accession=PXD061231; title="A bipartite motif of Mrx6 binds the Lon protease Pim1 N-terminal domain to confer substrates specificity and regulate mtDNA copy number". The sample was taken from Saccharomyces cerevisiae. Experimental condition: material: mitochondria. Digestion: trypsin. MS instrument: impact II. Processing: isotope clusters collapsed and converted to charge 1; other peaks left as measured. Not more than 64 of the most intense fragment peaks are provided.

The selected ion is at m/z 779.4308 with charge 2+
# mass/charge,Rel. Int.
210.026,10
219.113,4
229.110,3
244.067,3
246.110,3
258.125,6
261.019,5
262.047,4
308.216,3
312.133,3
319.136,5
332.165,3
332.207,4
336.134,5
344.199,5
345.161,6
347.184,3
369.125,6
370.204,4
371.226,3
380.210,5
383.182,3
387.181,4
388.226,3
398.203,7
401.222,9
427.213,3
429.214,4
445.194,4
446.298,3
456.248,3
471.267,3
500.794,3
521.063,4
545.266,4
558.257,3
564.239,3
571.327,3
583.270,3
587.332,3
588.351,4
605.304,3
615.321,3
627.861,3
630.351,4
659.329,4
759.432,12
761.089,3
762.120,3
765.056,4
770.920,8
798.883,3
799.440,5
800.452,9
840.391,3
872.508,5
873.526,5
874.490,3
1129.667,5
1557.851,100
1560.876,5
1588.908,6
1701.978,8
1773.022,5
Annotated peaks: 446.30 (y4), 759.43 (y7), 380.21 (y7^2), 872.51 (y8), 1129.67 (y10), 429.21 (b4), 558.26 (b5), 799.44 (b7), 401.22 (a4), 770.92 (p-NH3^2), 1557.85 (p)
Putative IDs:
- (pyro)-QFGLEKLPTDVSLK: 0.90
Mods: cyclisation to pyroglutamate on the N-terminus
Chemical formula: C72H116N16O22
Error: +1.3 ppm
Cleavages seen: 5 of 13
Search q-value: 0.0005
Organism: Saccharomyces cerevisiae